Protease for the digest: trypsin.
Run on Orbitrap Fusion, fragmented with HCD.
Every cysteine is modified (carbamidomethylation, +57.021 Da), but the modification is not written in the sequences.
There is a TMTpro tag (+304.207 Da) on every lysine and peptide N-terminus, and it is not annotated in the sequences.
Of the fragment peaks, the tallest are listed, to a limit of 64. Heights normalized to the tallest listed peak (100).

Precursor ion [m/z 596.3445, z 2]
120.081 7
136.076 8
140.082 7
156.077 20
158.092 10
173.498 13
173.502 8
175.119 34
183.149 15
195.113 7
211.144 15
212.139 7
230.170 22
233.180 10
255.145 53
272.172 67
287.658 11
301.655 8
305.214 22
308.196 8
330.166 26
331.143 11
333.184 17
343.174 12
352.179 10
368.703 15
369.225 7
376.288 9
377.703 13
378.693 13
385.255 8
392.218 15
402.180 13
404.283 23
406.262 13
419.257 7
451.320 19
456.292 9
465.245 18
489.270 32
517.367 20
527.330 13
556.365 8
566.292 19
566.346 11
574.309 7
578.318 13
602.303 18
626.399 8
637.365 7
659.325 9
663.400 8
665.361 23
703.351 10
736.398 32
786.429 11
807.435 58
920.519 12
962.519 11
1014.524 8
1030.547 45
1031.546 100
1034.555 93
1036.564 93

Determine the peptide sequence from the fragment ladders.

The precursor has m/z 596.3445 and charge 2+, which gives a neutral mass of 1190.674 Da.

y series, C-terminal end first, starting from the mass of water plus a proton (19.018):
y1 175.119: +156.101 = R
y2 272.172: +97.053 = P
y3 385.255: +113.083 = L/I
y4 456.292: +71.037 = A
y5 527.330: +71.038 = A
y6 626.399: +99.069 = V
y7 786.429: +160.030 = C(+57.02)
The whole peptide (MH+) lies 405.25 above the last y ion, matching T with the terminal +304.21

b series, read from the N-terminus, starting from a proton (1.007):
b1 406.262: +405.255 = T with the terminal +304.21
b2 566.292: +160.030 = C(+57.02)
b3 665.361: +99.069 = V
b4 736.398: +71.037 = A
b5 807.435: +71.037 = A
b6 920.519: +113.084 = L/I
End of the b ladder to MH+ - H2O: 253.15 = a gap that fits P + R (order open)

Match: TCVAAIPR, calculated mass 1190.677 Da. Telling L from I takes more than these masses.

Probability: 99%
Annotation: 175.119: y1; 272.172: y2; 385.255: y3; 456.292: y4; 527.330: y5; 626.399: y6; 786.429: y7; 406.262: b1; 566.292: b2; 665.361: b3; 736.398: b4; 807.435: b5; 920.519: b6; 158.092: y1-NH3; 255.145: y2-NH3; 637.365: a3; 331.143: int CVA; 402.180: int CVAA; 305.214: whole tag